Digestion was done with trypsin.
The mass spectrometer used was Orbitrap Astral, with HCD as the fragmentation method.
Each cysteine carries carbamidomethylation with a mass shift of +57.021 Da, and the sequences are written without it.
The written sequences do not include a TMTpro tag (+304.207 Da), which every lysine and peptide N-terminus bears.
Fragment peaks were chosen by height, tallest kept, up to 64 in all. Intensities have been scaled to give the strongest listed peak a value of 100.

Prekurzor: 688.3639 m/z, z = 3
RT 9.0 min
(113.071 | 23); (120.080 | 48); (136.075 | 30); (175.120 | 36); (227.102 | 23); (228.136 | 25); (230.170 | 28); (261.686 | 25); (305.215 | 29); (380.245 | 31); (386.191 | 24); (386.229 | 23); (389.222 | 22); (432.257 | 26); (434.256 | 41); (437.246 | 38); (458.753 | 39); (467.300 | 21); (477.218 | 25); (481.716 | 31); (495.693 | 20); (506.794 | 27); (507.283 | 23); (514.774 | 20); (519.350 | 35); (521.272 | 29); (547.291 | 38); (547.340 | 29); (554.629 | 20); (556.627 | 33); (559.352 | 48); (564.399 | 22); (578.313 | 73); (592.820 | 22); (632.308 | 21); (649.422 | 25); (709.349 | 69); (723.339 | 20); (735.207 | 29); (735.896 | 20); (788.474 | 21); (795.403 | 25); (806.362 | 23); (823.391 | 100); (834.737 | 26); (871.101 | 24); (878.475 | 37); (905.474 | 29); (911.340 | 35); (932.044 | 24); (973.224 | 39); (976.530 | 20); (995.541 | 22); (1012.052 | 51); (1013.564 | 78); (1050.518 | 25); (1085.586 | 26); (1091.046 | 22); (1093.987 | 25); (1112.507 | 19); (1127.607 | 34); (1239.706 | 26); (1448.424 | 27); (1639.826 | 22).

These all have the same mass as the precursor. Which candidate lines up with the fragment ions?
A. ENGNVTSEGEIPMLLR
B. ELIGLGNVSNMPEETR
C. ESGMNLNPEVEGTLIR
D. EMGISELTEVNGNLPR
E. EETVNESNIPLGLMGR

Option C, ESGMNLNPEVEGTLIR. Matched b and y fragment ions: 2 for A, 3 for B, 11 for C, 2 for D and 2 for E.

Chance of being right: 0.99
Ions assigned: b5 at 823.391, y9 at 1013.564, b3 at 578.313, b4 at 709.349, y5 at 559.352, b1 at 434.256, y8++ at 458.753, y1 at 175.120, y10 at 1127.607, cleaved tag at 305.215, a5 at 795.403, b7 at 1050.518, b5-NH3 at 806.362, y9++ at 507.283, y9-H2O at 995.541